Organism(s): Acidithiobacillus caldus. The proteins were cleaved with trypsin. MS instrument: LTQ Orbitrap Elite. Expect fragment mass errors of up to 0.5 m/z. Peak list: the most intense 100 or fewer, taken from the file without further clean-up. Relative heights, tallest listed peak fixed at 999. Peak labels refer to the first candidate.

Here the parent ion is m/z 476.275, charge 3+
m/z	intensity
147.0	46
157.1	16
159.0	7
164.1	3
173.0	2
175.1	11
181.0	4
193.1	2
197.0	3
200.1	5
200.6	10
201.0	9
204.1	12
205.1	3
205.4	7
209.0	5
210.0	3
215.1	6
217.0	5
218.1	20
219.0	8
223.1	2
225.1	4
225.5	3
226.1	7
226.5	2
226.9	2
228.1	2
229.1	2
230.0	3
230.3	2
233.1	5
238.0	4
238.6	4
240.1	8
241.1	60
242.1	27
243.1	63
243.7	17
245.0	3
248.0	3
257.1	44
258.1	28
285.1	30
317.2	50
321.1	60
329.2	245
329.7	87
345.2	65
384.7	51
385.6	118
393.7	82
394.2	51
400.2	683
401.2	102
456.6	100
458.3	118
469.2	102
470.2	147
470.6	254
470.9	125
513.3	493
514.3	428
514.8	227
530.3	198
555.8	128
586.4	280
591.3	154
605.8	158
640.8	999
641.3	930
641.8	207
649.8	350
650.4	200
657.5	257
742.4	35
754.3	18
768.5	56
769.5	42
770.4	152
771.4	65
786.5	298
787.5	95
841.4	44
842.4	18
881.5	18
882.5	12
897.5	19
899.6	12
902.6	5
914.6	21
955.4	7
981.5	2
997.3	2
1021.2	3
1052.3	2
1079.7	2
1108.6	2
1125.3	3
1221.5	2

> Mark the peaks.
b11^2 640.8, b5 641.3, b3 400.2, b4 513.3, y7 786.5, y5 586.4, y6 657.5, precursor-18^3 470.6, y6^2 329.2, y9^2 514.8, b10^2 605.8, b6 770.4, b9^2 555.8, b6^2 385.6, b3 iso1 401.2, b8-17^2 or b8-18^2 469.2, y7 iso1 787.5, y7^2 393.7, b6 iso1 771.4, b5^2 321.1, y7-18 768.5, y7-18^2 384.7, y3 317.2, y1 147.0, b7 841.4, b2 285.1, y8 914.6, y2 218.1, b7 iso1 842.4

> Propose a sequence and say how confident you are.
RQDLQEAIRVAK
Probability: 0.99

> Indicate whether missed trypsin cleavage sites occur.
The count is 2, after R1 and R9.

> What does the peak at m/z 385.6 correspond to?
What appears at m/z 385.6 is b6^2, namely the first 6 residues (RQDLQE), charge 2+.

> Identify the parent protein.
YtxH domain-containing protein (BAE27_05645, A0A1E7YVF9), residues 81 to 92.